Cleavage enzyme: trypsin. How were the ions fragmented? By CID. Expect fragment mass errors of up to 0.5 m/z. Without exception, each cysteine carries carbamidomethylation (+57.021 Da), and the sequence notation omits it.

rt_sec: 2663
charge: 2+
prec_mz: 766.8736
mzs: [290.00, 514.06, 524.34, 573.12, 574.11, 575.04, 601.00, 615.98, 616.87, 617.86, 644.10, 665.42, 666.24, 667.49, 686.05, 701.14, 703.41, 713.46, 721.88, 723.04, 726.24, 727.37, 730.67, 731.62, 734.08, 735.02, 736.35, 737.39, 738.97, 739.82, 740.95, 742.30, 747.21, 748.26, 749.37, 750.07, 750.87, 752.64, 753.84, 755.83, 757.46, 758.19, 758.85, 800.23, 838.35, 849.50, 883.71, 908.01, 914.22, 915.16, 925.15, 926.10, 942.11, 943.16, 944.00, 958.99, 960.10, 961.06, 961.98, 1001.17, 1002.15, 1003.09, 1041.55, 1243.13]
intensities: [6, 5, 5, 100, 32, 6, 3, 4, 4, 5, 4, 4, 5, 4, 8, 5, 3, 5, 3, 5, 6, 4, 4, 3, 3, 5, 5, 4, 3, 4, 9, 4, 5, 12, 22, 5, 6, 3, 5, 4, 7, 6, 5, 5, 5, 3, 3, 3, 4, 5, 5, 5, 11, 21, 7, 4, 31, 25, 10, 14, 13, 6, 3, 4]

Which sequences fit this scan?
AMESISNNIPSVDR, 99%

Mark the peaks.
290.00 y2
514.06 b5-H2O
573.12 y5
574.11 y5 isotope
686.05 y6
800.23 y7
914.22 y8
942.11 b9-H2O
943.16 b9-NH3
944.00 b9-NH3 isotope
960.10 b9
961.06 b9 isotope
1001.17 y9

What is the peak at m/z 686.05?
Ion y6 is the peak at m/z 686.05: the last 6 residues (IPSVDR), charge 1+.